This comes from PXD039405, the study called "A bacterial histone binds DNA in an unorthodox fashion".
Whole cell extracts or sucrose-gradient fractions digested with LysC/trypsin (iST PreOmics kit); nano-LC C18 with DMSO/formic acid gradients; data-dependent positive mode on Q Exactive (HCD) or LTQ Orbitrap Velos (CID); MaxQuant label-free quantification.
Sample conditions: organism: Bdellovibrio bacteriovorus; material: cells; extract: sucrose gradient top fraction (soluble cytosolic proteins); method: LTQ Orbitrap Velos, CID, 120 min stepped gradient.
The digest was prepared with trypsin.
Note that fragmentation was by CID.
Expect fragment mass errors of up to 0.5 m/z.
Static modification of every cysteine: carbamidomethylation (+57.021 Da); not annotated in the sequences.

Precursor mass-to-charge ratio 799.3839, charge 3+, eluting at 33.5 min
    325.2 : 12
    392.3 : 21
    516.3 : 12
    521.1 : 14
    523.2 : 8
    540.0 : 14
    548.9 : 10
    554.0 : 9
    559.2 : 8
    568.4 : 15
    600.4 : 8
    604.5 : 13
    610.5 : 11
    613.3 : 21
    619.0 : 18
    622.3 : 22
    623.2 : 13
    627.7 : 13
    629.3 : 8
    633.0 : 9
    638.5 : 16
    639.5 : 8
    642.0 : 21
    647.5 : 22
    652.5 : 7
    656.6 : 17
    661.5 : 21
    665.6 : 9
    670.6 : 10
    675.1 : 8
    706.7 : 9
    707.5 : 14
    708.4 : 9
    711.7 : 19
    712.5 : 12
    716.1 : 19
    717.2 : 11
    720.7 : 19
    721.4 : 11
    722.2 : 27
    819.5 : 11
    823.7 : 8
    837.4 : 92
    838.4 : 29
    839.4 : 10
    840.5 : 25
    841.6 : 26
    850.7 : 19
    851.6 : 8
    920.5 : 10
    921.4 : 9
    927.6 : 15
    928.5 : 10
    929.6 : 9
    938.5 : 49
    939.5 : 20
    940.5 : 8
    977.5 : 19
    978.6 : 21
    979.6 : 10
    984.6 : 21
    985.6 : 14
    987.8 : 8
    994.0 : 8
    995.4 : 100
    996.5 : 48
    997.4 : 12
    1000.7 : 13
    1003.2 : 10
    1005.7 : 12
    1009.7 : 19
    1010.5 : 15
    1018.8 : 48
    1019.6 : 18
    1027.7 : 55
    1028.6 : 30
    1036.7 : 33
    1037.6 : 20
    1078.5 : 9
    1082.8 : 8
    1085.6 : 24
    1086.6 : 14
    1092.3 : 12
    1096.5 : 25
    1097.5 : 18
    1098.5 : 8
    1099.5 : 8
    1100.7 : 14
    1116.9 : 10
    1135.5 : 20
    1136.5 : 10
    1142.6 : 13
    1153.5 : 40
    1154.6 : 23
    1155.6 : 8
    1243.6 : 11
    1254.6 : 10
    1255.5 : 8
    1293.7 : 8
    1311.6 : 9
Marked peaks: 995.4: y11 | 837.4: y9 | 938.5: y10 | 996.5: y11 M+1 | 1153.5: y13 | 1036.7: y23^2 | 838.4: y9 M+1 | 1096.5: y12 | 840.5: b8 | 1085.6: b11 | 1154.6: y13 M+1 | 622.3: y6 or b13^2 | 392.3: y4 | 984.6: b10 | 939.5: y10 M+1 | 977.5: y11-H2O | 1097.5: y12 M+1 | 656.6: y15^2 | 927.6: b9 | 985.6: b10 M+1 | 1100.7: y24^2 | 1086.6: b11 M+1 | 1142.6: b12 | 627.7: y14^2 | 325.2: b3 | 610.5: b6 | 1243.6: b13 | 920.5: y10-H2O | 928.5: b9 M+1 | 1254.6: y14 | 1003.2: b22^2 | 1311.6: y15 | 1078.5: y12-H2O | 987.8: y22^2 | 994.0: b22-H2O^2 | 1255.5: y14 M+1 | 1293.7: y15-H2O
Leading candidate: PVKPTSTESGTGTGTGTGTGTESGTK
Certainty: 99%
Modifications: none | Formula: C96H162N28O43 | Mass error: -2.2 ppm | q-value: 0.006 | Protein match: Uncharacterized protein (Bd2212, Q6ML11) | Protein positions: 536-561 | Protein's organism: Bdellovibrio bacteriovorus | Order taken from the database: P1-V2, T5-S6, T7-E8, G18-E22, S23-K26